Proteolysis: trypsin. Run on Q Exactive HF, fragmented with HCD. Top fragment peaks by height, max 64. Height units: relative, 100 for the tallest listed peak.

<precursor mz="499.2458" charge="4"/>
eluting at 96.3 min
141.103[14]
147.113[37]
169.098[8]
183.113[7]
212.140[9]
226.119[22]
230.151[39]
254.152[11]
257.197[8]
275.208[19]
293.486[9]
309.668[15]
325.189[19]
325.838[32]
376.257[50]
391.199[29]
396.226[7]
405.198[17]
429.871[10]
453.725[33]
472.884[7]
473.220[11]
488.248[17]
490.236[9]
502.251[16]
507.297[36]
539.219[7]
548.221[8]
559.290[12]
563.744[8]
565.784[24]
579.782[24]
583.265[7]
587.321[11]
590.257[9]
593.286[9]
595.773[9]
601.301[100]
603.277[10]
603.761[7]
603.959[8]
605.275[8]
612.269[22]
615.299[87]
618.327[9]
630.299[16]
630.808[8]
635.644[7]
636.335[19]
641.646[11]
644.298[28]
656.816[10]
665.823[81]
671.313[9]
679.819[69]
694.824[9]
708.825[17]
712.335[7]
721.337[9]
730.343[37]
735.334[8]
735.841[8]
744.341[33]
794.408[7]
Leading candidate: APQVYVLPPPEEEMTKK and a calcium ion in place of two protons (+37.947 Da), position not fixed by the fragments (0.90)
Observed mass: 1992.954 Da
Annotated peaks: {"y1": 147.113, "y2": 275.208, "y3": 376.257, "y4": 507.297, "y4++": 254.152, "y5": 636.335, "y9++": 563.744, "y10++": 612.269, "y16+++": 641.646, "b2": 169.098, "b4": 396.226, "b5": 559.290, "y2-H2O": 257.197, "y5-H2O": 618.327, "y5-H2O++": 309.668, "y10-NH3++": 603.761, "a2": 141.103, "int. PQV": 325.189, "int. QVY": 391.199, "int. PQVY": 488.248, "int. EMTK": 490.236, "int. PQVYV": 587.321}